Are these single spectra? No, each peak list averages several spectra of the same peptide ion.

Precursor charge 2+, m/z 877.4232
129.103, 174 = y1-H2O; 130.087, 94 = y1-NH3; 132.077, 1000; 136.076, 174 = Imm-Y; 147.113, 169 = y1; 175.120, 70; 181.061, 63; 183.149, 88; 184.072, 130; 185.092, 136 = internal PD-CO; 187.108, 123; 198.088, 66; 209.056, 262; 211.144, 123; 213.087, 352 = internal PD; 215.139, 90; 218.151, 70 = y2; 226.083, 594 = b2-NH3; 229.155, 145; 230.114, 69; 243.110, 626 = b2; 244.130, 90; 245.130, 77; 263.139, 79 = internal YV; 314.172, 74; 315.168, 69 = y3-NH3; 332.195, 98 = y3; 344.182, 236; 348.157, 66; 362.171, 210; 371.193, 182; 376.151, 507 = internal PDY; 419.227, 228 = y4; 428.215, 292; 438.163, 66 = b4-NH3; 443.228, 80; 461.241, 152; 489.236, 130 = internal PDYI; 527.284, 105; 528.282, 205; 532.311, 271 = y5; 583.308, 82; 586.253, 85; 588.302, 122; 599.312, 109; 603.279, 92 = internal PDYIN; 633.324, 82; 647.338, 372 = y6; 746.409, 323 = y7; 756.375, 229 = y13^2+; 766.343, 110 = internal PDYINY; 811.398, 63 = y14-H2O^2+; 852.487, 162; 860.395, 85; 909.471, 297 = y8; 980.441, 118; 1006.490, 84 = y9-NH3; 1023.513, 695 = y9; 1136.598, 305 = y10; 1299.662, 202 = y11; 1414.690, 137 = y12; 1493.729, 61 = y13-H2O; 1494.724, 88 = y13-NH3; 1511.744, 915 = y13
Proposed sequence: NQPDYINYVDLSNAK
Conf.: 99%
Chemical formula: C77H116N20O27 | Monoisotopic mass: 1752.8319 Da | Explained intensity: 62% | Bond coverage: 13 of 14 | Residues the ladder does not order: N1-Q2

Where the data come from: Derived from Escherichia coli. Fragmentation method: HCD.